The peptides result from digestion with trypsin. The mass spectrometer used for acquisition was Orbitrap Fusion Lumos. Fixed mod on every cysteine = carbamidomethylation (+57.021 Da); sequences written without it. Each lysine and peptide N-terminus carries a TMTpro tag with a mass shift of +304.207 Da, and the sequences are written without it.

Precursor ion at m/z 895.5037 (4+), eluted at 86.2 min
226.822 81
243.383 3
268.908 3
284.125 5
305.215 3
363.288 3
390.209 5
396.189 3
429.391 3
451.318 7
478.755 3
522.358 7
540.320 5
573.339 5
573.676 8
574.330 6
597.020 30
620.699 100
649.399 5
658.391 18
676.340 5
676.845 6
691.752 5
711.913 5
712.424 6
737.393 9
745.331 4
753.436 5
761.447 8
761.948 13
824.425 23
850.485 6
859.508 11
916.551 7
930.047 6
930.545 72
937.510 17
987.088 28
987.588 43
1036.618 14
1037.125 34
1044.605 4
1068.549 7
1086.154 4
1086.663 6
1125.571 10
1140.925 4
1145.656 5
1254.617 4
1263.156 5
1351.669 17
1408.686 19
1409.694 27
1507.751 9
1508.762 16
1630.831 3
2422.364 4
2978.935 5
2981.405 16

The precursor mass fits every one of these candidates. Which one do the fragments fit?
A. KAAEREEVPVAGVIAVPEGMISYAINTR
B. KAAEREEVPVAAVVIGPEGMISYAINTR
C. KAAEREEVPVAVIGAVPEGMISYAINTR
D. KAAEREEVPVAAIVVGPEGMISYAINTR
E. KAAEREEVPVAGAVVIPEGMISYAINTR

(D)
Totals of matched b and y ions: 16 for A, 20 for B, 16 for C, 24 for D and 16 for E.

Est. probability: 99%
Fragment matches:
mz,ion
620.699,b12^3
930.545,b12^2
987.588,b13^2 iso1
597.020,b11^3
987.088,b13^2
1409.694,y13 iso1
824.425,y7
1408.686,y13
658.391,b13^3
1351.669,y12
937.510,y8
1508.762,y14 iso1
1036.618,b14^2
761.948,b8^2 iso1
859.508,b10^2
1125.571,y10
1507.751,y14
737.393,y6
761.447,b8^2
573.676,b10^3 iso1
1068.549,y9
1086.663,b15^2 iso1
574.330,y5
676.845,y12^2 iso1
573.339,b10^3
390.209,y3
284.125,internal-GPE
676.340,y12^2
540.320,b9^3
711.913,b7^2
1254.617,y11
1086.154,b15^2
305.215,intact tag